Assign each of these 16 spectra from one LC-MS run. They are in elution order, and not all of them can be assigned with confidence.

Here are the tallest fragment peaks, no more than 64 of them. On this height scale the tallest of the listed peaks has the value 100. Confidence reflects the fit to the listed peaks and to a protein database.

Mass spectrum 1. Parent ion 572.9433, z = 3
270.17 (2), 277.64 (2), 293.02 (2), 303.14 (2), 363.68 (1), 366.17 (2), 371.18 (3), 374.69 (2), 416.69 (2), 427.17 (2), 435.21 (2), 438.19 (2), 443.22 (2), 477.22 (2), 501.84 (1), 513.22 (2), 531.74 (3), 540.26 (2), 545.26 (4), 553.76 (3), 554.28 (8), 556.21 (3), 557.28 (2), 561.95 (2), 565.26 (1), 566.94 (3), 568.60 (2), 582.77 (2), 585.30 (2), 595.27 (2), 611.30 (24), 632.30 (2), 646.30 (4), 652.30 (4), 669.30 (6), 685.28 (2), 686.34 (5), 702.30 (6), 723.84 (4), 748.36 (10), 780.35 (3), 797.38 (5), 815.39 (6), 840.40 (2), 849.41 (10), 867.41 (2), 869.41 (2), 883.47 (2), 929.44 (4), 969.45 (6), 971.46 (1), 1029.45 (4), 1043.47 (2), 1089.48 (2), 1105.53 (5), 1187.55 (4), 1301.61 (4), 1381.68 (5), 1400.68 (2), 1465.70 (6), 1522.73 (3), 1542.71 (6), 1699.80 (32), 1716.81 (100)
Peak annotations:
- y4, 554.28
- y4^2, 277.64
- y5, 611.30
- y6, 748.36
- y6^2, 374.69
- y7, 849.41
- y10, 1105.53
- y14, 1465.70
- y15, 1522.73
- b5, 513.22
- b7, 669.30
- b8, 797.38
- b10, 969.45
- b11^2, 553.76
- b13^2, 646.30
- b15, 1542.71
- y6-17^2, 366.17
- y7-17^2, 416.69
- y11-17, 1187.55
- y13-17, 1301.61
- b4-18, 438.19
- b8-17, 780.35
- b11-17, 1089.48
- b11-17^2, 545.26
- a3, 371.18
- p-18^3, 566.94
- p, 1716.81
Suggested sequence: H(cam)GFGGVGQATHGQHNR
Estimated confidence: 60%
Next best: (cam)-HGFGGVGQATHGQHNR, probability 30%
Source protein: Large ribosomal subunit protein uL3 (rplC, A5FMY1)
Taxon: Flavobacterium johnsoniae

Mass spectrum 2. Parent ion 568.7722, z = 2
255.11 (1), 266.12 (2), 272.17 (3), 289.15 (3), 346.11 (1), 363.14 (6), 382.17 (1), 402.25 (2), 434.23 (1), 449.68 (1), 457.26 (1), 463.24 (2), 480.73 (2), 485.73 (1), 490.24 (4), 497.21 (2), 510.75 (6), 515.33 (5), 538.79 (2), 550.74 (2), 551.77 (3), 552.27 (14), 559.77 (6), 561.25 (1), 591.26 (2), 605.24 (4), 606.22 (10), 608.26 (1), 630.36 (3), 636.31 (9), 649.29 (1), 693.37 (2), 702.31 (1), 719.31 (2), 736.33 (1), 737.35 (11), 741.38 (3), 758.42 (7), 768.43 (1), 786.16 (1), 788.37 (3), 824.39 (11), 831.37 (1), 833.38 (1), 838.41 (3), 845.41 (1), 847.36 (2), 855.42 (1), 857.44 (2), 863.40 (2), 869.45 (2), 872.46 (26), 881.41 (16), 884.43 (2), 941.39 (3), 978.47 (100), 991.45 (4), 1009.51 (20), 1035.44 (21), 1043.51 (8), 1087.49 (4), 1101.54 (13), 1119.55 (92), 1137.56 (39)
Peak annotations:
- y2, 272.17
- y5, 636.31
- y6, 737.35
- y7, 824.39
- y8, 881.41
- y9, 978.47
- b8, 702.31
- y8-18, 863.40
- y9-18^2, 480.73
- b5-18, 382.17
- b9-18, 847.36
- p-18^2, 559.77
Suggested sequence: TGPGSTNSYPR
Estimated confidence: 99%
Theoretical neutral mass: 1135.5258 Da
Mass error: +3.6 ppm
Source protein: TonB-linked outer membrane protein, SusC/RagA family (SAMN05444388_101374, A0A1M5GE35)
Taxon: Flavobacterium johnsoniae

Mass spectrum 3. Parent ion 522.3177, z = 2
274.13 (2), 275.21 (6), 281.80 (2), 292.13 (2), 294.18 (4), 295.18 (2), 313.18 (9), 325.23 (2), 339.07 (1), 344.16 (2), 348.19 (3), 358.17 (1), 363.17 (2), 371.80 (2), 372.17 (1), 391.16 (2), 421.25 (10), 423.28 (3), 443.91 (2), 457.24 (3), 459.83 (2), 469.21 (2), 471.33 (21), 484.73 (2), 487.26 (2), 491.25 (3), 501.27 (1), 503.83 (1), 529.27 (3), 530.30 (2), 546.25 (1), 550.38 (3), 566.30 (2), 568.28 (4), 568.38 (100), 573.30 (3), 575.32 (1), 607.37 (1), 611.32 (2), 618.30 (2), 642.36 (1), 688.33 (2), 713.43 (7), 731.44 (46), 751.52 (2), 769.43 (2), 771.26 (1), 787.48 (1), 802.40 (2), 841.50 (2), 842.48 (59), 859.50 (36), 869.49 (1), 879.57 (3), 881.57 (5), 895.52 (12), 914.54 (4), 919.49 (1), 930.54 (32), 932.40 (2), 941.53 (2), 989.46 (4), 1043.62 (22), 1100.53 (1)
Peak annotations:
- y2, 275.21
- y4, 471.33
- y5, 568.38
- y6, 731.44
- y7, 859.50
- y8, 930.54
- b3, 313.18
- b5, 573.30
- b7, 769.43
- y7-17, 842.48
- b3-18, 295.18
- p, 1043.62
- int. PPV, 294.18
- int. YPPV, 457.24
Suggested sequence: LAQYPPVKK
Estimated confidence: 99%
Theoretical neutral mass: 1042.6175 Da
Mass error: +3.2 ppm

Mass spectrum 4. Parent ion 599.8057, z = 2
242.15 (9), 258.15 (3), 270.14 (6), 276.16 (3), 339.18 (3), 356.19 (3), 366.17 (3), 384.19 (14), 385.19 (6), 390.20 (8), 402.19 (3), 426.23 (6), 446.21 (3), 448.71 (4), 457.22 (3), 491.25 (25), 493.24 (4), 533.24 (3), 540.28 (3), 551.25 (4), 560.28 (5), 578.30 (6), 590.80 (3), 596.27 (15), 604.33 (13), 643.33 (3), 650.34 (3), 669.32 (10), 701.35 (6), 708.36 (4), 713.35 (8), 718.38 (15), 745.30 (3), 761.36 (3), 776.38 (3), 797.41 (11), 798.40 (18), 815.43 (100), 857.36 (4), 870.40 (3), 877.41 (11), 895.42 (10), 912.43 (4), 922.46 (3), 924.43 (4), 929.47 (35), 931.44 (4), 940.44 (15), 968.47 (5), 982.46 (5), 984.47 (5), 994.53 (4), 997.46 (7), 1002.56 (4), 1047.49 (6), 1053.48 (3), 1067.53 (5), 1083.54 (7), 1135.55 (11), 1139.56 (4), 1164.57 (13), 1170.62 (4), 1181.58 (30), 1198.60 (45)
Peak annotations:
- y2, 276.16
- y3, 390.20
- y4, 491.25
- y5, 604.33
- y6, 718.38
- y7, 815.43
- y8, 929.47
- b3, 270.14
- b4, 384.19
- b7, 708.36
- y2-18, 258.15
- y6-17, 701.35
- y7-18, 797.41
- y7-17, 798.40
- a3, 242.15
- p-18^2, 590.80
- int. PNLTN, 540.28
- int. PNLTNE, 669.32
Suggested sequence: ST(-h2o)VNPNLTNEK
Estimated confidence: 50%
Next best: S(-h2o)TVNPNLTNEK, probability 40%

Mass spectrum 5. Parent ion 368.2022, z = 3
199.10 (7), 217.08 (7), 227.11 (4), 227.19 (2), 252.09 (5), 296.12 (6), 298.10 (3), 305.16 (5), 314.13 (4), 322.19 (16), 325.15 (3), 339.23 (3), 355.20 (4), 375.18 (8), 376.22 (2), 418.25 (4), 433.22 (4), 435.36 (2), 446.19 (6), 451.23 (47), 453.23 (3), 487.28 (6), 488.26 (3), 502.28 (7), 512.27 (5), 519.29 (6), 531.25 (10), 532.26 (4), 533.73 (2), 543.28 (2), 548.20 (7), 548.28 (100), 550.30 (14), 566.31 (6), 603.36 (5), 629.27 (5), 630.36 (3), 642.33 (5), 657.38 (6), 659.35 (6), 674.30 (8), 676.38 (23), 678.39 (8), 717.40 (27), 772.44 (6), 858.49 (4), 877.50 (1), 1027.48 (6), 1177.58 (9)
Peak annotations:
- y2, 322.19
- y3, 451.23
- y4, 548.28
- y5, 676.38
- b2, 227.11
- b3, 314.13
- y2-17, 305.16
- y3-18, 433.22
- y4-17, 531.25
- y5-17, 659.35
- y6-17, 772.44
- y7-18, 858.49
- b3-18, 296.12
- int. ES, 217.08
- int. KPE, 355.20
Suggested sequence: PESIKPEFR
Estimated confidence: 99%
Theoretical neutral mass: 1101.5819 Da
Mass error: +2.6 ppm
Source protein: Beta-barrel assembly machine subunit BamA (SAMN05444388_101222, A0A1M5G2H4)
Taxon: Flavobacterium johnsoniae

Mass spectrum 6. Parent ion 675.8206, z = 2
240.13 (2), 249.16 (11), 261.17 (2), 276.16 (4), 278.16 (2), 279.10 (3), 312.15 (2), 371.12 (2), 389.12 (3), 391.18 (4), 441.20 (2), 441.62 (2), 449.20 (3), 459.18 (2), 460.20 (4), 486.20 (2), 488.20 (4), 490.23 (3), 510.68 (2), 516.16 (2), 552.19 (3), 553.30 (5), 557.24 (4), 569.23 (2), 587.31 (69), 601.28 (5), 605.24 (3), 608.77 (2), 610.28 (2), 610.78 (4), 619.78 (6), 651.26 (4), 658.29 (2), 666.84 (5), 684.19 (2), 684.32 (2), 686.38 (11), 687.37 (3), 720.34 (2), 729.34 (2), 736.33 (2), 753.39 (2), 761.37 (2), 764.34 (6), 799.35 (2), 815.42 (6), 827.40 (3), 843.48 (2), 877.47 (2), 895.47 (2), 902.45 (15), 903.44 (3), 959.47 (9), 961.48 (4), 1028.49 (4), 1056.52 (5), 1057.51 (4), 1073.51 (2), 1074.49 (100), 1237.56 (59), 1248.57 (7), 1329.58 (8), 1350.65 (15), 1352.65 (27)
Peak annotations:
- y2, 276.16
- y3, 391.18
- y5, 587.31
- y6, 686.38
- y7, 815.42
- y8, 902.45
- y9, 959.47
- y10, 1074.49
- y11, 1237.56
- b4, 449.20
- b7, 764.34
- y11-18^2, 610.28
- y11-17^2, 610.78
- a2, 249.16
- p, 1350.65
- int. YN(deam), 279.10
- int. PVD, 312.15
Suggested sequence: LYN(deam)GSEVPVDEK
Estimated confidence: 99%
Theoretical neutral mass: 1349.6351 Da
Mass error: -6.2 ppm
Source protein: Enoyl-[acyl-carrier-protein] reductase [NADH] (fabV, A5FE91)
Taxon: Flavobacterium johnsoniae

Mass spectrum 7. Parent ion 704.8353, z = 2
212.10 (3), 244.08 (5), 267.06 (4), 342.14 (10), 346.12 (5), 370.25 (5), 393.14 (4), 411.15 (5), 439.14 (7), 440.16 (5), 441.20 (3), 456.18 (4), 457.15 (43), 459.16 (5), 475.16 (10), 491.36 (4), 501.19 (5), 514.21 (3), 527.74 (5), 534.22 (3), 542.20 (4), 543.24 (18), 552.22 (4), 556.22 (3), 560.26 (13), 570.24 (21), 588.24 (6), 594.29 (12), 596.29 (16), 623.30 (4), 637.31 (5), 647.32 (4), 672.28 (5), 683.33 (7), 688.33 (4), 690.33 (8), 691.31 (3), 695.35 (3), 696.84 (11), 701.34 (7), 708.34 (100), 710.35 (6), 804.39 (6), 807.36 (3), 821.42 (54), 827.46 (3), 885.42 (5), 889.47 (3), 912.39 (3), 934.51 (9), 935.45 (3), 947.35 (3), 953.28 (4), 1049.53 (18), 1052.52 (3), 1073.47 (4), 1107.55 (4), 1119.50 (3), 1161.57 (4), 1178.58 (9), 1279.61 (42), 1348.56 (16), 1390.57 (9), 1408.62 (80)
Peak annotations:
- y5, 594.29
- y6, 708.34
- y7, 821.42
- y8, 934.51
- y9, 1049.53
- y10, 1178.58
- y11, 1279.61
- b4, 475.16
- b6, 701.34
- y6-18, 690.33
- y6-17, 691.31
- y7-17, 804.39
- y10-17, 1161.57
- b4-18, 457.15
- b5-18, 570.24
- b6-18, 683.33
Suggested sequence: ETQ(deam)DLLNSC(cam)TVK
Estimated confidence: 99%
Theoretical neutral mass: 1407.6552 Da
Mass error: +0.6 ppm

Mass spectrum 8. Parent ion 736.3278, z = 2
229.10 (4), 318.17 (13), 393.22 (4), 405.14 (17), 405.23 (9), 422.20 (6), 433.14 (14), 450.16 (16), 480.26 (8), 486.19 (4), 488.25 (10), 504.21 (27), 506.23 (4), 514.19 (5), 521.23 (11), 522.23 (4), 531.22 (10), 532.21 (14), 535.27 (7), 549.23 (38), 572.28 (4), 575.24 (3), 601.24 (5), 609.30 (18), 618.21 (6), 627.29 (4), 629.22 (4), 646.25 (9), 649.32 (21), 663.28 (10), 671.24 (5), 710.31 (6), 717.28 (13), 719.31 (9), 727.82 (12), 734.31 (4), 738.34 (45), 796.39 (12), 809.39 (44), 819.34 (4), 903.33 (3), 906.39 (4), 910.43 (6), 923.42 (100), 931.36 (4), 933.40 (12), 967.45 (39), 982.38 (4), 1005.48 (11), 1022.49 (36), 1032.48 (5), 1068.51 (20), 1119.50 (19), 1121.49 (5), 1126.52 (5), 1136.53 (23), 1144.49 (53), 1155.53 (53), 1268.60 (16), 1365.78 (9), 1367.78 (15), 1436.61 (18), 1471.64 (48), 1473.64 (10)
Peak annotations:
- y3, 393.22
- y4, 480.26
- y5, 609.30
- y6, 738.34
- y7, 809.39
- y8, 923.42
- y9, 1022.49
- y10, 1136.53
- b4, 450.16
- b5, 549.23
- b6, 663.28
- b7, 734.31
- y8-17, 906.39
- y9-17, 1005.48
- y10-17, 1119.50
- b4-17, 433.14
- b5-18, 531.22
- b5-17, 532.21
- b6-17, 646.25
- b7-17, 717.28
- a5, 521.23
- p-17^2, 727.82
- p, 1471.64
Suggested sequence: N(deam)GYNVNAEESAFR
Estimated confidence: 95%
Theoretical neutral mass: 1470.6375 Da
Mass error: +2.4 ppm

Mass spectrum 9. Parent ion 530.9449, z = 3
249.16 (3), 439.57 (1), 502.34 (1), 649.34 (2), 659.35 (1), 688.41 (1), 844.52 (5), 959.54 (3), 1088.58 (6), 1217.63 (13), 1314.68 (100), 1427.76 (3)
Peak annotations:
- y4, 502.34
- y5, 688.41
- y6, 844.52
- y7, 959.54
- y8, 1088.58
- y9, 1217.63
- y10, 1314.68
- y11, 1427.76
- y10-17^2, 649.34
- a2, 249.16
Suggested sequence: YLPEEDRWITLR
Estimated confidence: 99%
Theoretical neutral mass: 1589.8202 Da
Mass error: -4.6 ppm
Source protein: Large ribosomal subunit protein bL28 (rpmB, A5F9Z1)
Taxon: Flavobacterium johnsoniae

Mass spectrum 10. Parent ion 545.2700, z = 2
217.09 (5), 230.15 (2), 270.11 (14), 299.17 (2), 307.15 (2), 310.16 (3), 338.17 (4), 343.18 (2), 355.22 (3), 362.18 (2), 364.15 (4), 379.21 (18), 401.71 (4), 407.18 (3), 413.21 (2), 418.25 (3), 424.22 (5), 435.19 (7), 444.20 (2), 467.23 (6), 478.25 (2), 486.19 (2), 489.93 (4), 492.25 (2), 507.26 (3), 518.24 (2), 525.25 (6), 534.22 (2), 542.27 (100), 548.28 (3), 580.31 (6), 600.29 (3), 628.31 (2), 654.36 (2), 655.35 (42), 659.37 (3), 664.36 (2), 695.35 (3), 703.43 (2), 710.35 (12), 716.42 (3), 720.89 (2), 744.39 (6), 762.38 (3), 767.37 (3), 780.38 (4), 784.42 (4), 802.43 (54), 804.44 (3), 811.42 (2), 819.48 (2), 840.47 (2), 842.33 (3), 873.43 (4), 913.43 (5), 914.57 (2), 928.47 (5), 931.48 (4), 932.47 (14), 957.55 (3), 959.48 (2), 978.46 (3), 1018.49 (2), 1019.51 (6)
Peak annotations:
- y3, 379.21
- y4, 542.27
- y5, 655.35
- y6, 802.43
- y6^2, 401.71
- y7, 931.48
- y8, 1018.49
- b4, 435.19
- b5, 548.28
- y3-17, 362.18
- y4-17, 525.25
- b3-18, 270.11
- int. SQ(deam)F, 364.15
- int. FIY, 424.22
Suggested sequence: ASQ(deam)FIYFGR
Estimated confidence: 99%
Theoretical neutral mass: 1088.5291 Da
Mass error: -3.3 ppm
Source protein: Uncharacterized protein (SAMN05444388_11023, A0A1M5SJM9)
Taxon: Flavobacterium johnsoniae

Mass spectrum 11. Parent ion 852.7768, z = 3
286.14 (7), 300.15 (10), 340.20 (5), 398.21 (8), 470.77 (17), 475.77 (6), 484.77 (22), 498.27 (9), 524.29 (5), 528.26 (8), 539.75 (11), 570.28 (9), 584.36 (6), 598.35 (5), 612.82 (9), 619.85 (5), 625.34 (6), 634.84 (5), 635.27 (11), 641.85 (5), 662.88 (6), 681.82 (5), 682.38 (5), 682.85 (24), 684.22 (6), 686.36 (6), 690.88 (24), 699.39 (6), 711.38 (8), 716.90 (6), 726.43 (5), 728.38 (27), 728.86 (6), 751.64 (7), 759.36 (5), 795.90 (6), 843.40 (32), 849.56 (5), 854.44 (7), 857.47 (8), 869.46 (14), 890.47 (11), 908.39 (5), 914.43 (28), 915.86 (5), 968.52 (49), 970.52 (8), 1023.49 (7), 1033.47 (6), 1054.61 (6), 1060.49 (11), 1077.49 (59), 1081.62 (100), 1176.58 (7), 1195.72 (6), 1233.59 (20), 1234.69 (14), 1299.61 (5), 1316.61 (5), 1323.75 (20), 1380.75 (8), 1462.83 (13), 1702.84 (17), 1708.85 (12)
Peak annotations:
- y7, 728.38
- y8, 843.40
- y9, 914.43
- y10, 1077.49
- y11, 1176.58
- y12, 1233.59
- y13^2, 681.82
- b5, 584.36
- b9, 869.46
- b10, 968.52
- b10^2, 484.77
- b11, 1081.62
- b13, 1323.75
- b14, 1380.75
- b14^2, 690.88
- b17^2, 857.47
- y5-17^2, 286.14
- y10-17, 1060.49
- b8-17^2, 398.21
- b10-18^2, 475.77
- b14-17^2, 682.38
- b15-17, 1462.83
Suggested sequence: RNTLVNGGGVILEGVYADGT(-h2o)PNTTR
Estimated confidence: 10%
Next best: RNTLVNGGGVILEGVYADGTPNT(-h2o)TR, probability 10%; RNTLVNGGGVILEGVYADGTPNTT(-h2o)R, probability 10%

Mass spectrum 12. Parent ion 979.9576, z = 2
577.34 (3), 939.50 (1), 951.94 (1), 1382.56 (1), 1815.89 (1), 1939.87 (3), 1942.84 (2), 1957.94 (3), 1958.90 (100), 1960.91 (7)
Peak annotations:
- y5, 577.34
- y8, 939.50
- b13, 1382.56
- p, 1958.90
Suggested sequence: GSGSGFFDQHFSQPFSVK
Estimated confidence: 60%

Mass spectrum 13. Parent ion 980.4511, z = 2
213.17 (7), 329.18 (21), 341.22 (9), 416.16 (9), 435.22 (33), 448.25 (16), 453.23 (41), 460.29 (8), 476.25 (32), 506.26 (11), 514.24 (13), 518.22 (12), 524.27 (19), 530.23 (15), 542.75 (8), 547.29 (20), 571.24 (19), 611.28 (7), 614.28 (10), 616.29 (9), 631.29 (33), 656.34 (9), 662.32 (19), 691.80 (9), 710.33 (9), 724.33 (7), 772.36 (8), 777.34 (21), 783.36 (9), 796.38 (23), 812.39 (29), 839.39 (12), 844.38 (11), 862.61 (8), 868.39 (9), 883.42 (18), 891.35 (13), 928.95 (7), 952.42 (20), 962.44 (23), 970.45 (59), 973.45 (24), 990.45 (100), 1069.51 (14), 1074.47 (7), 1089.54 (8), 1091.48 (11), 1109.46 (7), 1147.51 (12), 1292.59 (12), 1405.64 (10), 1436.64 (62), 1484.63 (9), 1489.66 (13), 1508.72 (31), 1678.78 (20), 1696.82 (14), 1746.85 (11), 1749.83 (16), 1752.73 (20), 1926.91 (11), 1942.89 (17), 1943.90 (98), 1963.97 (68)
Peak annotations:
- y4, 453.23
- y5, 524.27
- y8, 796.38
- y9, 883.42
- y10, 970.45
- y11, 1069.51
- y15, 1484.63
- b3, 329.18
- b4, 476.25
- b5, 547.29
- b6, 662.32
- b7, 777.34
- b9, 990.45
- b14, 1436.64
- y4-18, 435.22
- y5-18, 506.26
- y10-18, 952.42
- b11-17, 1147.51
- b15-18, 1489.66
- a4, 448.25
Suggested sequence: TNIFADDNVSSSNAALGTY
Estimated confidence: 99%
Theoretical neutral mass: 1958.8858 Da
Mass error: +1.0 ppm
Source protein: TonB-dependent Receptor Plug Domain (SAMN05444388_10978, A0A1M5S0F2)
Taxon: Flavobacterium johnsoniae

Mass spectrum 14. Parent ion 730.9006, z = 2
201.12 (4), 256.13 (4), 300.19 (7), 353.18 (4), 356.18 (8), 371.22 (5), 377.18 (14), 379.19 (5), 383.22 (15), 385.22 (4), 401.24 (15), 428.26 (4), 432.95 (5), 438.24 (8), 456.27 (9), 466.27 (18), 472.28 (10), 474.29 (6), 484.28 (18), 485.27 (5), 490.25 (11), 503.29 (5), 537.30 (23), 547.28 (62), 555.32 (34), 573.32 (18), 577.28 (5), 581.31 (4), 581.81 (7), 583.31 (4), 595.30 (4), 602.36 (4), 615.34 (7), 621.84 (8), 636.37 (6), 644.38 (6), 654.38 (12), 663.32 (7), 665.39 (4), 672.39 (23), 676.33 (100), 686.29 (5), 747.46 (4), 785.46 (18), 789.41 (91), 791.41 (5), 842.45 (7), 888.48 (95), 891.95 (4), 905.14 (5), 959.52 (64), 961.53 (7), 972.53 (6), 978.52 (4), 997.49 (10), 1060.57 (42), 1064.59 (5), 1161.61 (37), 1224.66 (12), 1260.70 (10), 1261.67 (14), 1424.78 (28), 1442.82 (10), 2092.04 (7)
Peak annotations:
- y3, 377.18
- y5, 547.28
- y6, 676.33
- y7, 789.41
- y8, 888.48
- y9, 959.52
- y10, 1060.57
- y11, 1161.61
- y11^2, 581.31
- b3, 300.19
- b4, 401.24
- b6, 573.32
- b7, 672.39
- y12-18^2, 621.84
- b5-18, 484.28
- b6-18, 555.32
- b7-18, 654.38
Suggested sequence: SLVTTAVIEGLSDR
Estimated confidence: 99%
Theoretical neutral mass: 1459.7882 Da
Mass error: -1.1 ppm
Source protein: Small ribosomal subunit protein uS2 (rpsB, A5FJG9)
Taxon: Flavobacterium johnsoniae

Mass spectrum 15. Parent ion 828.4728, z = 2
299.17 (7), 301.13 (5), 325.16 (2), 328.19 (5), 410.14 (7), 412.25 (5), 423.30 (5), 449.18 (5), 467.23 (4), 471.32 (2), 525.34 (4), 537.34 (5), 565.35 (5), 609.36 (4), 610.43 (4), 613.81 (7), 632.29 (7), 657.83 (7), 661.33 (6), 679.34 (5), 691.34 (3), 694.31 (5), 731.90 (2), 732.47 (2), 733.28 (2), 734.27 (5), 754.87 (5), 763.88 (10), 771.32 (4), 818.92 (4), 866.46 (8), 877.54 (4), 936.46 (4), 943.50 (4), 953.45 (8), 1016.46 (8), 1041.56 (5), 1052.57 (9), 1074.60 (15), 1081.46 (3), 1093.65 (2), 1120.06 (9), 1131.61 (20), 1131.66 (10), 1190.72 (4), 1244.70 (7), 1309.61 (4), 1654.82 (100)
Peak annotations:
- y10, 1074.60
- y11, 1131.61
- y12, 1244.70
- b3, 299.17
- b5, 525.34
- b9, 877.54
- b12, 1190.72
Suggested sequence: VAQIIGPVVDVVFN(deam)GK
Estimated confidence: 60%

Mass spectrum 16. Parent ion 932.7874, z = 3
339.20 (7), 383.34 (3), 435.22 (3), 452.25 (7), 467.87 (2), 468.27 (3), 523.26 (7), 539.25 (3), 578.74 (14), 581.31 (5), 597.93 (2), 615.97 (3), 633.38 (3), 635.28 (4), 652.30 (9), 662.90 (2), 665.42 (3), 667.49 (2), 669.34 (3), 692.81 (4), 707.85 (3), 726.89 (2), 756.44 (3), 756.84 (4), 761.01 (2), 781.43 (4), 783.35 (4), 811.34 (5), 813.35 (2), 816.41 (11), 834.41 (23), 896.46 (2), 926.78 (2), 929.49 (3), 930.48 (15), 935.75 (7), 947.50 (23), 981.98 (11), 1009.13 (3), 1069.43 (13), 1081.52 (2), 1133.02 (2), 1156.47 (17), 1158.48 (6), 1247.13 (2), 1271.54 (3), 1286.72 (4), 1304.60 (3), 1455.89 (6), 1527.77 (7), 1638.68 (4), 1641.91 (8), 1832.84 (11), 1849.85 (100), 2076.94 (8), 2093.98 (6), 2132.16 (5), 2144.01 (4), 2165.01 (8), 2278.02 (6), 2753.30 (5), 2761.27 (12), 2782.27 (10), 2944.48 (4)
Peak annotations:
- y4, 523.26
- y5, 652.30
- y6, 783.35
- y9, 1069.43
- y10, 1156.47
- y10^2, 578.74
- y11^2, 635.28
- y16, 1849.85
- y17^2, 981.98
- y18, 2093.98
- y19, 2165.01
- b8, 834.41
- b9, 947.50
- b14, 1527.77
- y14-18^2, 811.34
- y16-17, 1832.84
- y18-17, 2076.94
- b8-18, 816.41
- b9-18, 929.49
- b9-17, 930.48
- p-18^3, 926.78
- int. PIQQN, 581.31
Suggested sequence: FSIGINAMLPIQQNLSN(deam)GNMEANYR
Estimated confidence: 70%
Next best: FSIGINAMLPIQQNLSNGN(deam)MEANYR, probability 15%
Source protein: Transporter (SAMN05444388_102590, A0A1M5JLB0)
Taxon: Flavobacterium johnsoniae

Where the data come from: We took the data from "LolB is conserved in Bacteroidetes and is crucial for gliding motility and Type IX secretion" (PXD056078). The sample was sourced from Flavobacterium johnsoniae. Proteins were proteolysed with trypsin. Analysis was carried out on timsTOF Pro.